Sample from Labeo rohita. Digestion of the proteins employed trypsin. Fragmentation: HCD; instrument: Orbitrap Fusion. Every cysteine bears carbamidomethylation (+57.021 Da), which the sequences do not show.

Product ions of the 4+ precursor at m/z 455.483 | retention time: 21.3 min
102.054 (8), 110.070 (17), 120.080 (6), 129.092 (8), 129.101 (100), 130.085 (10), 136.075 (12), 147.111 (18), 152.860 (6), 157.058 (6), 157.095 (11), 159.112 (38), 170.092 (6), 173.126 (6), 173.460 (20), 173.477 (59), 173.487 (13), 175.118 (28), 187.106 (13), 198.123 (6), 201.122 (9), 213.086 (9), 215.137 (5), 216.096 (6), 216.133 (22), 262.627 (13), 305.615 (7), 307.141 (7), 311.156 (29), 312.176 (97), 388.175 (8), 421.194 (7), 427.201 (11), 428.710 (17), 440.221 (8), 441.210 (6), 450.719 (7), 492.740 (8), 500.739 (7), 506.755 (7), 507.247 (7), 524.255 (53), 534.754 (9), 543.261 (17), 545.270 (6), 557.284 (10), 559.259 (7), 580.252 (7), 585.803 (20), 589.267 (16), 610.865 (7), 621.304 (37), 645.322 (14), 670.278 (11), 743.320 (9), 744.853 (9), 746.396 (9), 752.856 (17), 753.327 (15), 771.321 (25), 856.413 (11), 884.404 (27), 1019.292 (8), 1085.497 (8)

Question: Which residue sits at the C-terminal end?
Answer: Residue: arginine (R).

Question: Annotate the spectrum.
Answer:
y1 +R	175.12
y2 +H	312.18
y3 +D	427.20
y4 +P	524.26
y4++	262.63
y5 +P	621.30
y5++	311.16
y13++	752.86
b2 +VS	187.11
b9++	492.74
b10++ +T	543.26
a2	159.11
PGER internal	440.22
PGERDD internal	670.28
immonium E	102.05
immonium H	110.07

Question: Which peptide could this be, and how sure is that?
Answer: VSKPGERDDTLPPDHR 0.99

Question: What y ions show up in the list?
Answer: y1, y2, y3, y4, y5 and y13.